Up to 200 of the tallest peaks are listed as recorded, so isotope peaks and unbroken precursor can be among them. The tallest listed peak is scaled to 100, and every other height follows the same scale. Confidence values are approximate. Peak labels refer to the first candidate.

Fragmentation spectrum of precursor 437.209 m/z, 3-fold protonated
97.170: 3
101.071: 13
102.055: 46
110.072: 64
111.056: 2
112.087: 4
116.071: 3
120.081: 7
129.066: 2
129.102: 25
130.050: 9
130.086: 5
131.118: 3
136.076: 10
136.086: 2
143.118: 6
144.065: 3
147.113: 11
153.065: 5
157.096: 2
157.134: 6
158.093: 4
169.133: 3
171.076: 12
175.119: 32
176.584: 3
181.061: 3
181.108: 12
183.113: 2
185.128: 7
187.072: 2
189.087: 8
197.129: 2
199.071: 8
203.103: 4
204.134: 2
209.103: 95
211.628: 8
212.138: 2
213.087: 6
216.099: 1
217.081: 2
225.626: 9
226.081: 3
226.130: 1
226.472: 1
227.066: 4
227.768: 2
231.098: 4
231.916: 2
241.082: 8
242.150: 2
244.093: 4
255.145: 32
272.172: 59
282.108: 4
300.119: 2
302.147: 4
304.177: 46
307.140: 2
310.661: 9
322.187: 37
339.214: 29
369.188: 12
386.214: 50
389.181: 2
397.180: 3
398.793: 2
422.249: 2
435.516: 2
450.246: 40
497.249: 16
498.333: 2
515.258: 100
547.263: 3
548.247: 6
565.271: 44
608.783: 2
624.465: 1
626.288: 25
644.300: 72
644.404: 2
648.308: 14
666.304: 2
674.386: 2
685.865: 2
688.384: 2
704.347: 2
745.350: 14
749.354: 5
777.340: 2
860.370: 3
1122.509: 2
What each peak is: 101.071 immonium Q, 102.055 immonium E, 129.102 y1-18, 130.086 y1-17, 147.113 y1, 497.249 b4-18, 515.258 b4, 626.288 b5-18, 644.300 b5, 666.304 y6, 777.340 y7-18, 860.370 b7
Rank 1: IC(cam)QLESEGM(ox)VK 60%; or something unlisted 40%
Neutral mass: 1308.605 Da

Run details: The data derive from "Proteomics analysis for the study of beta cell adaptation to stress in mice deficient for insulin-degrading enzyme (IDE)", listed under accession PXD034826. Material from Mus musculus was analysed. The study asks how deficiency of insulin-degrading enzyme (IDE) affects protein homeostasis and the unfolded protein response in pancreatic beta cells. Islets from three IDE knockout and three wild-type non-obese diabetic (NOD) mice were compared by label-free proteomics, each sample injected three times. Sample details: strain: NOD; material: pancreatic islets. Peptides were generated by digestion with trypsin. Data were collected on timsTOF. Charge deconvolution was applied to those fragments whose charge was readable.